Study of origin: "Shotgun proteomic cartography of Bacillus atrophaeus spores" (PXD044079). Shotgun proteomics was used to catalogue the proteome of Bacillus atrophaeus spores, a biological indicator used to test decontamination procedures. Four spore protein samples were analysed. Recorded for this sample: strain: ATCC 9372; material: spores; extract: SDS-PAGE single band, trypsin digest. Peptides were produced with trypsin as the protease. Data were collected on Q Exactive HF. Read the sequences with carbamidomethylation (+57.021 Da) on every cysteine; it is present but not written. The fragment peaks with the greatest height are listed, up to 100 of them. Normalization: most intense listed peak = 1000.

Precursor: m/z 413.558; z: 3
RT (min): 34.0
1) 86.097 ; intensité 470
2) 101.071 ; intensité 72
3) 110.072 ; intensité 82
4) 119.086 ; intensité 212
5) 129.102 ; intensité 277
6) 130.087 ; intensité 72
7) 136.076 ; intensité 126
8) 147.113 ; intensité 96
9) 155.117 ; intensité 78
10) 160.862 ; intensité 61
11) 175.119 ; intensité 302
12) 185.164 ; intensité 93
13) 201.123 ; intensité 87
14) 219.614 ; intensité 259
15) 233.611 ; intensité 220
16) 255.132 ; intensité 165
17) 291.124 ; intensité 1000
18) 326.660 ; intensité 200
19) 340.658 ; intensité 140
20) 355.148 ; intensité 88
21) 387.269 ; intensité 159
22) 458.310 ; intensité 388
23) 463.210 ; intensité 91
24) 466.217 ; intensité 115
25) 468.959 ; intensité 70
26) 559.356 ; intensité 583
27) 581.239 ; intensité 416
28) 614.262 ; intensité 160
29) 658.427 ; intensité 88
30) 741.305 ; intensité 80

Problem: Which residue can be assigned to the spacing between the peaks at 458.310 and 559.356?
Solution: The two peaks differ by 101.046; this matches threonine (T), residue mass 101.048.

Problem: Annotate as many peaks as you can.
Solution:
m/z 175.119: y1
m/z 387.269: y3
m/z 458.310: y4
m/z 559.356: y5
m/z 658.427: y6
m/z 466.217: b4
m/z 233.611: b4++
m/z 581.239: b5
m/z 291.124: b5++
m/z 340.658: b6++
m/z 201.123: int. VT
m/z 86.097: immonium L/I
m/z 110.072: immonium H

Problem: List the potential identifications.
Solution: DRGHDVTAIVR
Posterior probability: 0.99